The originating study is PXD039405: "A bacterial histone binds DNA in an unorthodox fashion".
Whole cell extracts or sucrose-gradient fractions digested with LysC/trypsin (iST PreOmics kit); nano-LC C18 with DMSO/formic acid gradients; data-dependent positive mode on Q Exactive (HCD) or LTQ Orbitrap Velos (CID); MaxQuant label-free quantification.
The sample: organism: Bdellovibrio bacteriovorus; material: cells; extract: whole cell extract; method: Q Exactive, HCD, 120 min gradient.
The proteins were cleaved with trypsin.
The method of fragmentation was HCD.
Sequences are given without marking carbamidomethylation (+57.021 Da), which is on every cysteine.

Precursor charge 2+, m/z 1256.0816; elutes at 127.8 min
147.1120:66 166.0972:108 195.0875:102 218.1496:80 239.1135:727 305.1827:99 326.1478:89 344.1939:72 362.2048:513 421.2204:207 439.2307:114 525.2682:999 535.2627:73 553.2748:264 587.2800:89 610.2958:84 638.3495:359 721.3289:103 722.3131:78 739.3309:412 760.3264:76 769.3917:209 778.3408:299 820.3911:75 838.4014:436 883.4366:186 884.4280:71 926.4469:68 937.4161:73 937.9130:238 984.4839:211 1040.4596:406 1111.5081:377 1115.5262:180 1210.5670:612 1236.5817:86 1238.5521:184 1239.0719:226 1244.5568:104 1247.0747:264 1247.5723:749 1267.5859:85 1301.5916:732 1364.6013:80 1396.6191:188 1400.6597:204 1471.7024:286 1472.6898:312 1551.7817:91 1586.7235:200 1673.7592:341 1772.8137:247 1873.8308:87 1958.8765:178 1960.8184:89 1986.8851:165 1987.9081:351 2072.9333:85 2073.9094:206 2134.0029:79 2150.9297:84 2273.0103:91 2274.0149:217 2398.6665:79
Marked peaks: y1 +K at 147.11, y2 +A at 218.15, y3 +S at 305.18, y4 +G at 362.20, y5 +Y at 525.27, y6 +I at 638.35, y7 +M at 769.39, y8 +N at 883.44, y9 +T at 984.48, y10 +M at 1115.53, y11 +E at 1244.56, y12 +G at 1301.59, y13 +V at 1400.66, y14 +A at 1471.70, y15 +D at 1586.72, y16 +S at 1673.76, y17 +V at 1772.81, y19 +GE at 1958.88, y20 +N at 2072.93, y22 +SI at 2273.01, b2 +HT at 239.11, b3 +S at 326.15, b4 +I at 439.23, b5 +N at 553.27, b6 +G at 610.30, b7 +E at 739.33, b8 +V at 838.40, b10 +SD at 1040.46, b11 +A at 1111.51, b12 +V at 1210.57, b13 +G at 1267.59, b14 +E at 1396.62, b18 at 1873.83, b18^2 at 937.42, b19 +I at 1986.89, y4-H2O at 344.19, b4-H2O at 421.22, b5-H2O at 535.26, b7-H2O at 721.33, b7-NH3 at 722.31, b8-H2O at 820.39, precursor-H2O^2 at 1247.07, precursor-NH3^2 at 1247.57, y22 M+1 at 2274.01
What it could be:
1. HTSINGEVSDAVGEMTNMIYGSAK [0.99]
Chemical formula: C104H167N29O39S2; Theoretical neutral mass: 2510.1417 Da; Share of listed intensity explained: 80%; Bonds covered: 22 of 23; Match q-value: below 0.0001; Source protein: Putative chemotaxis protein CheX (cheX, Q6MM24); Position in protein: 90-113; Residues the ladder does not order: H1-T2